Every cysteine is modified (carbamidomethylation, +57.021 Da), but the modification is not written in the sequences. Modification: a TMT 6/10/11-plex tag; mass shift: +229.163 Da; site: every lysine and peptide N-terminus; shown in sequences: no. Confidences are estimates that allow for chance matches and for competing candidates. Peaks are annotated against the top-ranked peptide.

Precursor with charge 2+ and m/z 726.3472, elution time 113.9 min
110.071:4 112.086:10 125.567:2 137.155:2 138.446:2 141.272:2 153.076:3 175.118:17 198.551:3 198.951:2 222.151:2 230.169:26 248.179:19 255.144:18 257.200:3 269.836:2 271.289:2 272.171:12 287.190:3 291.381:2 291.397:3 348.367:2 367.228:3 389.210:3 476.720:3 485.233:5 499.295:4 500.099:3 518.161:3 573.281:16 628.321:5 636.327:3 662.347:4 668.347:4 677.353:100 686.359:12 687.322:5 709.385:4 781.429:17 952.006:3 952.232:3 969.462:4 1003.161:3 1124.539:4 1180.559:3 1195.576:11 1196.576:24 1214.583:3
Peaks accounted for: y1+ +R (175.118); y2+ +P (272.171); y5+ +GGL (499.295); b1+ +G (287.190); b5+ (573.281); b6+ +N (687.322); y2-NH3+ (255.144); y8-H3PO4+ (781.429); b10-H3PO4+ (969.462); p-H3PO4++ (677.353); imm R-NH3 (112.086); cleaved tag (230.169)
Interpretation: GGGGDNVS(ph)GGLPR [99%]
Mods: phosphorylation on S8
Calculated mass: 1450.6769 Da
Share of listed intensity explained: 59%
Backbone bonds with an ion: 6 of 12
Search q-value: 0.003
Source protein: Uncharacterized protein (CHLRE_17g702250v5, A0A2K3CP03)
Location: 843-855
Observed mass: 1450.680 Da
Residues the ladder does not order: G2-D5, V7-S8, G9-L11

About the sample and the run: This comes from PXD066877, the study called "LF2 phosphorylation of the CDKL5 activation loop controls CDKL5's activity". Sample from Chlamydomonas reinhardtii. Conditions of this sample: method: TMT 6-plex, Q Exactive Plus. Digestion protease: trypsin. Fragment ions were generated by HCD.